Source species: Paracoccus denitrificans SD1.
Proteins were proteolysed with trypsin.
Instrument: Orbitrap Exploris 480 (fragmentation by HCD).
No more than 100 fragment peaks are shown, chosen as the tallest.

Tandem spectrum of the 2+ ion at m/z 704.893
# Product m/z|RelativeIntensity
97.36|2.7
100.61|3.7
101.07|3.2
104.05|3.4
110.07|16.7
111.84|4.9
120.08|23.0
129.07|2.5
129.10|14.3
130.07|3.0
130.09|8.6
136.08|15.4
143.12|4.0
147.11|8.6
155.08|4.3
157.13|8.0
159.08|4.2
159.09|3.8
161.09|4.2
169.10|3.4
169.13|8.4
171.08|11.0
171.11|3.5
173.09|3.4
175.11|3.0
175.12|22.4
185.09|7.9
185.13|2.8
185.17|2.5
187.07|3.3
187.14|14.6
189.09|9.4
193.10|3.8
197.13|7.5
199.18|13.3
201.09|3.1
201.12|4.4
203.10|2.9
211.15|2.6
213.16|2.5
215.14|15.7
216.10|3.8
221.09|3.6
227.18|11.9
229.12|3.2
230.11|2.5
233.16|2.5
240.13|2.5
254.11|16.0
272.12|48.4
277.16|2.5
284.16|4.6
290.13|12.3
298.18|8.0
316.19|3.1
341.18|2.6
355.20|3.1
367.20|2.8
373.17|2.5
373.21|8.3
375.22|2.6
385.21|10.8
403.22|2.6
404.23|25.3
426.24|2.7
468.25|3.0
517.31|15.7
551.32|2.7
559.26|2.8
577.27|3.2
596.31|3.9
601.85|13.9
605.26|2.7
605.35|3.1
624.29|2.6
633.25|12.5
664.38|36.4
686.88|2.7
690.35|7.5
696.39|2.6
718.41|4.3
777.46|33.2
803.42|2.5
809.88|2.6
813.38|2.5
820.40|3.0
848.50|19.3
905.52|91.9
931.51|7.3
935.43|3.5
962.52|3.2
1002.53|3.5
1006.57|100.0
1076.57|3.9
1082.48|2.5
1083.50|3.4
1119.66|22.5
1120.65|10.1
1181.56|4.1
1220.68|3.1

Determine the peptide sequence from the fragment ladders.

The neutral mass of the precursor (m/z 704.893, 2+) is 1407.771 Da.

Stepping through the y ions from the C-terminus, beginning from water plus a proton (19.018):
y1 175.12: +156.10 = R
y? 404.23: +229.11 = a mass that would fit Q + T
y? 517.31: +113.08 = L/I
y? 664.38: +147.07 = F
y? 777.46: +113.08 = L/I
y? 848.50: +71.04 = A
y? 905.52: +57.02 = G
y? 1006.57: +101.05 = T
y? 1119.66: +113.09 = L/I
From: last y ion; to: whole peptide (MH+); difference: 289.12 = an unassigned stretch

b-ion ladder, read starting at the N-terminus, from a single proton (1.007):
b2 189.09: +188.08 = a mass that would fit S + T
b3 290.13: +101.04 = T
b4 403.22: +113.09 = L/I

Combined: [gap 188.08]TLTGALFL[gap 229.11]R. These steps give only the mass of each gap. Read L as L or I.

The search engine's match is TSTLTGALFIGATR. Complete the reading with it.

TS weighs 188.080, for the gap of 188.08.
GAT weighs 229.106, for the gap of 229.11.
Peptide mass: 1407.772 Da (calculated).

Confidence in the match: 99%
Assignments: internal GA-CO 101.07; immonium F 120.08; internal GA 129.07; internal IG-CO 143.12; internal AT-H2O 155.08; internal AL-CO 157.13; internal TG 159.08; a2 161.09; b2-H2O 171.08; internal IG 171.11; internal AT 173.09; y1 175.12; internal AL 185.13; internal TL-CO 187.14; b2 189.09; internal TL-H2O 197.13; internal TL 215.14; internal TGA 230.11; b3-H2O 272.12; b3 290.13; internal TLT-H2O 298.18; internal TLT 316.19; internal TLTG 373.21; a4 375.22; b4-H2O 385.21; b4 403.22; y4 404.23; y5 517.31; y11-H2O 2+ 551.32; y12-H2O 2+ 601.85; y6 664.38; prec-NH3 2+ 696.39; y7 777.46; y8 848.50; y9 905.52; y10 1006.57; y11 1119.66